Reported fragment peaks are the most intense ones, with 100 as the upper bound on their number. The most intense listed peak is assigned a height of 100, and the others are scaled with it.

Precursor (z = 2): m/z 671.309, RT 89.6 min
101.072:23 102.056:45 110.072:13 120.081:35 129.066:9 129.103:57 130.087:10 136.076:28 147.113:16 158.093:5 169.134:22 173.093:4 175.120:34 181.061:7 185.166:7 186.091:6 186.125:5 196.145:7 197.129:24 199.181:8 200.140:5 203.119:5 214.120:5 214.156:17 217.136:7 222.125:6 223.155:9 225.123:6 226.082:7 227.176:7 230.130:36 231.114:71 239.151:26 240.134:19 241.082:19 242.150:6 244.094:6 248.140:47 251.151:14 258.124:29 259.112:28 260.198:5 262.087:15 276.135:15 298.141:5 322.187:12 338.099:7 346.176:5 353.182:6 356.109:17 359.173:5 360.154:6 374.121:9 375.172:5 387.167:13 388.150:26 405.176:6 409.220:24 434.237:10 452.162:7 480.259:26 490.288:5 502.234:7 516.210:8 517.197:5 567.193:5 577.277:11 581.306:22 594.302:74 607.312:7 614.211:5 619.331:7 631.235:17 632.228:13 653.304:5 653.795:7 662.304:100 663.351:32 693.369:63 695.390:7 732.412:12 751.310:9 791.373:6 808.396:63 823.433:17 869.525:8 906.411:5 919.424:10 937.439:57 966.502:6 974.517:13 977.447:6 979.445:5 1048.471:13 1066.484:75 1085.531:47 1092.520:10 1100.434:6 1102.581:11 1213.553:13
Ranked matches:
  QFEEDVNASFR - 0.99
Molecular formula: C58H84N16O21
Intensity explained: 53%
Bond coverage: 10 of 10
Measured neutral mass: 1340.603 Da
Order taken from the database: none
Annotation: 662.30 precursor-H2O++; 1066.48 y9; 594.30 y5; 693.37 y6; 808.40 y7; 937.44 y8; 248.14 a2; 102.06 Imm-E; 120.08 Imm-F; 175.12 y1; 258.12 b2-H2O; 259.11 b2-NH3; 480.26 y4; 388.15 b3-NH3; 409.22 y3; 101.07 a1; 631.24 b5-H2O; 356.11 internal-EED-H2O; 276.14 b2; 1213.55 y10; 387.17 b3-H2O; 1048.47 y9-H2O; 632.23 b5-NH3; 322.19 y2; 577.28 y5-NH3; 919.42 y8-H2O; 374.12 internal-EED; 516.21 b4-H2O; 405.18 b3; 791.37 y7-NH3; 517.20 b4-NH3; 158.09 y1-NH3; 186.13 internal-VN-CO; 214.12 internal-VN

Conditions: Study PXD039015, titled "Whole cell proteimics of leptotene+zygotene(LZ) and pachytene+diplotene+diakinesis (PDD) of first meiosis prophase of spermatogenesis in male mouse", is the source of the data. Taxonomy: Mus musculus. For digestion, trypsin was used. Peptides were fragmented with HCD and the spectra were recorded on Q Exactive Plus.